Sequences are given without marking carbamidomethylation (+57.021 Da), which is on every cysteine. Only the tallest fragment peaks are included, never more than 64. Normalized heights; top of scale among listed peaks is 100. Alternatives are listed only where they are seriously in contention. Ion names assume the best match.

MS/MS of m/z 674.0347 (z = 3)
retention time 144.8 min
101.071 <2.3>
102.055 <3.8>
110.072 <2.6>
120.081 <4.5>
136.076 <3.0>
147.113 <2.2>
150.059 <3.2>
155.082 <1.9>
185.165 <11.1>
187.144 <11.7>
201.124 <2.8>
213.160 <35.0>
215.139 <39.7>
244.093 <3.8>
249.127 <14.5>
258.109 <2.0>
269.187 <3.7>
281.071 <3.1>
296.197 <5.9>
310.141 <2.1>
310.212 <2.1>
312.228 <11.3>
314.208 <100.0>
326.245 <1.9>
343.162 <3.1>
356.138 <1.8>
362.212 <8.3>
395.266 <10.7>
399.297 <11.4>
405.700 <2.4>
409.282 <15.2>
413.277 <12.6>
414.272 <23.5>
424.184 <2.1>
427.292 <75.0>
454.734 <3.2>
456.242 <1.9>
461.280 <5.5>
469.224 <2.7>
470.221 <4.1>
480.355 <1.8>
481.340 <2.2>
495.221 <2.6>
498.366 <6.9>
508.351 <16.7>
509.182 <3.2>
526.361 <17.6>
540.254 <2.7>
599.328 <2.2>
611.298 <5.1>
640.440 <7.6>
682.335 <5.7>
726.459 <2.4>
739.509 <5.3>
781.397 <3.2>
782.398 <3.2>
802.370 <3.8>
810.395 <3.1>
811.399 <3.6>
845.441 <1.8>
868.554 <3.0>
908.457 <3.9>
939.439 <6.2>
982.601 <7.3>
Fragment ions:
147.113 → y1 +K
414.272 → y4 +PGL
640.440 → y6 +LL
739.509 → y7 +V
868.554 → y8 +E
982.601 → y9 +N
356.138 → b3 +AM[+15.9949]H
469.224 → b4 +I
611.298 → b6 +AA
682.335 → b7 +A
810.395 → b8 +Q
405.700 → b8^2+
939.439 → b9 +E
470.221 → b9^2+
155.082 → b2-CH4SO
782.398 → a8
101.071 → imm Q
102.055 → imm E
110.072 → imm H
Peptide call: AM[+15.9949]HIAAAQEVNEVLLPGLK
Confidence: probable, 90%
Could also be: none close
Modified residues: oxidation on M2; Formula: C89H150N24O27S; Calculated mass: 2019.0823 Da; Mass error: -0.0 ppm; Explained intensity: 16%; Bond coverage: 12 of 18; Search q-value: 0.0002; Protein match: Fumarate hydratase, mitochondrial (FH, A0A8V0Y9B0); Protein positions: 191-209; Organism: Gallus gallus; Observed mass: 2019.082 Da; Termini: one end was not made by the enzyme; Order not fixed by the main ion series: A1-H3, P16-L18

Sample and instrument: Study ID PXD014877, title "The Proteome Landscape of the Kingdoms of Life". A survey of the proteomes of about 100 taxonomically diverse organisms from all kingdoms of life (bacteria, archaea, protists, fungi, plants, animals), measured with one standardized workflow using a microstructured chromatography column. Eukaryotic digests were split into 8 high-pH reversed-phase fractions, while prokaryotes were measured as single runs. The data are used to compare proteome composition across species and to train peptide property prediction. Experimental condition: organism: Gallus gallus; fraction: high-pH fraction 7. The digesting enzyme was trypsin. Note that the data were acquired on Q Exactive with HCD fragmentation.